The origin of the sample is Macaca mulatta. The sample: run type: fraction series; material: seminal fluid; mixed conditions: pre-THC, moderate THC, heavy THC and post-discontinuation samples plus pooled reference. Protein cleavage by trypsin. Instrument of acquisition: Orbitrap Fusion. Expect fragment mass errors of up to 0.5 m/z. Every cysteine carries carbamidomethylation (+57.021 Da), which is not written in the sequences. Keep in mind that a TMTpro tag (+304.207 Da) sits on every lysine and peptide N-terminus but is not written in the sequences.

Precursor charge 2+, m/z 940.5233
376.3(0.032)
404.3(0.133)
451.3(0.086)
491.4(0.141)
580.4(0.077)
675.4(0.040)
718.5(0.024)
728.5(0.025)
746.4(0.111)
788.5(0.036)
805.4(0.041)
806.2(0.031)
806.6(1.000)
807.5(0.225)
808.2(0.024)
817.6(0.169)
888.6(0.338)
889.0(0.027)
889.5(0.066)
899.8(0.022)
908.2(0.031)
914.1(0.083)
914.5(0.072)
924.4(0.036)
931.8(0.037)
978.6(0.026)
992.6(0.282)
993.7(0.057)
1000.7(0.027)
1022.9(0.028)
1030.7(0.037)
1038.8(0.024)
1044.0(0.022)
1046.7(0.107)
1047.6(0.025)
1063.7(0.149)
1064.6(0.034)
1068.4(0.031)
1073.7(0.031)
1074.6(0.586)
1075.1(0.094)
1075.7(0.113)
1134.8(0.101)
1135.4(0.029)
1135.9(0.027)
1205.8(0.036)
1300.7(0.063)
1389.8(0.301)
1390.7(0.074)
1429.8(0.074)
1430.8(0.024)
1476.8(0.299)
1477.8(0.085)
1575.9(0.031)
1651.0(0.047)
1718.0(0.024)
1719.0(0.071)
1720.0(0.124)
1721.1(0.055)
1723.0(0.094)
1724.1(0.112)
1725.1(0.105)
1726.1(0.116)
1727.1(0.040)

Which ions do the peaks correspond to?
451.3: y1, 580.4: y2, 806.6: y4, 992.6: y5, 1063.7: y6, 1134.8: y7, 1205.8: y8, 1389.8: y10, 1476.8: y11, 404.3: b1, 491.4: b2, 675.4: b4, 746.4: b5, 817.6: b6, 888.6: b7, 1074.6: b8, 1300.7: b10, 1429.8: b11, 788.5: y4-H2O, 728.5: b5-H2O, 376.3: a1, 718.5: a5, 1046.7: a8 or y6-NH3, 931.8: parent-H2O++, 807.5: y4 isotope, 993.7: y5 isotope, 1064.6: y6 isotope, 1390.7: y10 isotope, 1430.8: b11 isotope, 1477.8: y11 isotope

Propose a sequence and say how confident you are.
VSPSAAAWPEEK
Match confidence: 0.99
Alternative assignments: none found

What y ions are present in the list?
y1, y2, y4, y5, y6, y7, y8, y10 and y11.